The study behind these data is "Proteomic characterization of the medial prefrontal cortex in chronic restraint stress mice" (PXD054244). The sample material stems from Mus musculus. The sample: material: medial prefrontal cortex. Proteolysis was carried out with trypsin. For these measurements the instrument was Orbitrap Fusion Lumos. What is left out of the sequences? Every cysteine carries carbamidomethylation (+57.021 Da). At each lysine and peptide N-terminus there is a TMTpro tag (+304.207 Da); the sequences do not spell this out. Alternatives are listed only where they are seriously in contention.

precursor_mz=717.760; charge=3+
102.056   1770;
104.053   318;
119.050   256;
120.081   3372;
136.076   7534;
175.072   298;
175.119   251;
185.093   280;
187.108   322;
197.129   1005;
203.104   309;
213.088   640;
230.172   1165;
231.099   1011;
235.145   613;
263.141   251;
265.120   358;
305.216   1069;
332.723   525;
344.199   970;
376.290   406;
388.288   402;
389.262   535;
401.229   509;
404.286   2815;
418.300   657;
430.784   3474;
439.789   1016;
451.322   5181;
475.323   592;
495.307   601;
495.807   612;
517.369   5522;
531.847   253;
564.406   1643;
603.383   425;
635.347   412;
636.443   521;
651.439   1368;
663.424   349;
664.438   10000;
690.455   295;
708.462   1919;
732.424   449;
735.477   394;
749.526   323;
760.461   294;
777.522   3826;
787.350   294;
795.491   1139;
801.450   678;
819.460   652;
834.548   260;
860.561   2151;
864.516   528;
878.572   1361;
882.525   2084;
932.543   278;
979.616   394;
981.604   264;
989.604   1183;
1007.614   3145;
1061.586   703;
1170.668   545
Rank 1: VIFITEYVSSGSLK, high
Mods: only the fixed ones
Formula: C88[13C]14H165N17[15N]4O28
Monoisotopic mass: 2150.2484 Da
Matched intensity: 77%
Source protein: Nuclear receptor-binding protein 2 (Nrbp2, Q91V36)
Protein positions: 117-130
Organism: Mus musculus
Order taken from the database: none
Peak annotations:
102.056   1770 [imm(E)];
104.053   318 [?];
119.050   256 [?];
120.081   3372 [imm(F)];
136.076   7534 [imm(Y)];
175.072   298 [int SS];
175.119   251 [?];
185.093   280 [?];
187.108   322 [int VS];
197.129   1005 [?];
203.104   309 [int TE-CO];
213.088   640 [int TE-H2O];
230.172   1165 [?];
231.099   1011 [int TE];
235.145   613 [int YV-CO];
263.141   251 [int YV];
265.120   358 [?];
305.216   1069 [whole tag];
332.723   525 [?];
344.199   970 [?];
376.290   406 [a1+];
388.288   402 [?];
389.262   535 [?];
401.229   509 [?];
404.286   2815 [b1+];
418.300   657 [?];
430.784   3474 [?];
439.789   1016 [?];
451.322   5181 [y1+];
475.323   592 [?];
495.307   601 [?];
495.807   612 [?];
517.369   5522 [b2+];
531.847   253 [?];
564.406   1643 [y2+];
603.383   425 [?];
635.347   412 [?];
636.443   521 [a3+];
651.439   1368 [y3+];
663.424   349 [?];
664.438   10000 [b3+];
690.455   295 [y4-H2O+];
708.462   1919 [y4+];
732.424   449 [?];
735.477   394 [?];
749.526   323 [a4+];
760.461   294 [?];
777.522   3826 [b4+];
787.350   294 [?];
795.491   1139 [y5+];
801.450   678 [?];
819.460   652 [?];
834.548   260 [?];
860.561   2151 [b5-H2O+];
864.516   528 [y6-H2O+];
878.572   1361 [b5+];
882.525   2084 [y6+];
932.543   278 [?];
979.616   394 [a6+];
981.604   264 [?];
989.604   1183 [b6-H2O+];
1007.614   3145 [b6+];
1061.586   703 [?];
1170.668   545 [b7+]